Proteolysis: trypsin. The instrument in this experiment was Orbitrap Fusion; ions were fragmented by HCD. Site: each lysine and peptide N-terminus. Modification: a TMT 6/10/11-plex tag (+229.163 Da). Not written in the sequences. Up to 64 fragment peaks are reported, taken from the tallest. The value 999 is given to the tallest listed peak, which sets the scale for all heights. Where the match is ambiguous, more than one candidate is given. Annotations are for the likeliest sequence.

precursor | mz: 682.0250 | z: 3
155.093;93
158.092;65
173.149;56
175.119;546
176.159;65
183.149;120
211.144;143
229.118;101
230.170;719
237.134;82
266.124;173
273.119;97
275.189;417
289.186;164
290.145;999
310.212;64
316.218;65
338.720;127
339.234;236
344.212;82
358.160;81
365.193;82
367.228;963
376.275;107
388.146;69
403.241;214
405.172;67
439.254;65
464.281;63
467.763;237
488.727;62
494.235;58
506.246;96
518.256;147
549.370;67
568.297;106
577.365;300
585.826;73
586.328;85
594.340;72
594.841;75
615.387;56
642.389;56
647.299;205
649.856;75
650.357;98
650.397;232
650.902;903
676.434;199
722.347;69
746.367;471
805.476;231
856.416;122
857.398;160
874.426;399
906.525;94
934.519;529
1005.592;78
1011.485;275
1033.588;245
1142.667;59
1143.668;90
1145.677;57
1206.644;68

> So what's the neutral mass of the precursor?
Multiplying (m/z − 1.00728) by 3 gives a neutral mass of 2043.053 Da.

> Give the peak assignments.
175.119 -> y1, 290.145 -> y2, 405.172 -> y3, 518.256 -> y4, 647.299 -> y5, 746.367 -> y6, 874.426 -> y7, 1011.485 -> y8, 506.246 -> y8²⁺, 367.228 -> b1, 464.281 -> b2, 577.365 -> b3, 289.186 -> b3²⁺, 676.434 -> b4, 338.720 -> b4²⁺, 805.476 -> b5, 403.241 -> b5²⁺, 934.519 -> b6, 467.763 -> b6²⁺, 1033.588 -> b7, 585.826 -> b8²⁺, 649.856 -> b9²⁺, 158.092 -> y1-NH3, 273.119 -> y2-NH3, 388.146 -> y3-NH3, 856.416 -> y7-H2O, 857.398 -> y7-NH3, 339.234 -> a1, 549.370 -> a3, 906.525 -> a6, 1005.592 -> a7, 183.149 -> PL-CO internal, 211.144 -> PL internal, 229.118 -> VE internal, 237.134 -> VH internal, 266.124 -> HQ internal, 310.212 -> PLV internal, 358.160 -> VEE internal, 365.193 -> VHQ internal, 439.254 -> PLVE internal, 494.235 -> EVHQ internal, 568.297 -> PLVEE internal, 230.170 -> tag ion, 586.328 -> b8²⁺ isotope, 650.357 -> b9²⁺ isotope

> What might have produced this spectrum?
- HPLVEEVHQVEIDDR (firm)